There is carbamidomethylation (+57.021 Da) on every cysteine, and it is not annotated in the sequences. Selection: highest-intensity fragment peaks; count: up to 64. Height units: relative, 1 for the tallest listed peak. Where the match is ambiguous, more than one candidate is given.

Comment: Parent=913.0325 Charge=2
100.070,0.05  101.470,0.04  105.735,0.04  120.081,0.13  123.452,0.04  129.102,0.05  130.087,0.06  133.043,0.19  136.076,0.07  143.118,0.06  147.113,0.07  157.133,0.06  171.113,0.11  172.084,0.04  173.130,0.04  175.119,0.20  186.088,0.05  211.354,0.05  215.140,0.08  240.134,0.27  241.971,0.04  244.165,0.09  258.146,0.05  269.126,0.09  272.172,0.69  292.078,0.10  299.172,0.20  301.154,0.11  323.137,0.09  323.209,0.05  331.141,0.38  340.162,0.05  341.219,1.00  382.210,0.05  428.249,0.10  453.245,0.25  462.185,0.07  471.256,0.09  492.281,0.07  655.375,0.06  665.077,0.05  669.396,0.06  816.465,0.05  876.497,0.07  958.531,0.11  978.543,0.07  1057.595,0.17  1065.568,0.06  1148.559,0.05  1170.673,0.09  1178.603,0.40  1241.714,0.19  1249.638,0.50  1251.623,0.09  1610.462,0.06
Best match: IANATIALIQFQLSPPK - 0.99
Molecular formula: C85H141N21O23; Calculated mass: 1824.0509 Da; Cleavages seen: 11 of 16; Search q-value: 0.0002; Source protein: T-complex protein 1 subunit delta (Tb10.70.7050, Q38CD4); Location: 228-244; Measured neutral mass: 1824.050 Da; Order not shown by the fragments: I1-N3, A4-T5, I9-Q10, Q12-L13
Assignments: [(147.113, "y1 +K"), (244.165, "y2 +P"), (341.219, "y3 +P"), (428.249, "y4 +S"), (669.396, "y6 +QL"), (816.465, "y7 +F"), (1057.595, "y9 +IQ"), (1170.673, "y10 +L"), (1241.714, "y11 +A"), (299.172, "b3 +IAN"), (471.256, "b5 +AT"), (655.375, "b7 +IA"), (129.102, "y1-H2O"), (130.087, "y1-NH3"), (323.209, "y3-H2O"), (453.245, "b5-H2O"), (157.133, "a2"), (120.081, "F immonium")]

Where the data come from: The origin of the sample is Trypanosoma brucei. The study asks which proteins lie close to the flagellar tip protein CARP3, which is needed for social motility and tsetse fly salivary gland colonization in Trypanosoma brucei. Sample details: material: cells; time: bloodstream form. The protein sample was treated with trypsin for digestion. The experiment used Q Exactive as its mass spectrometer. Peaks come from MaxQuant's processed lists, in which most multiply charged fragments are given as 1+.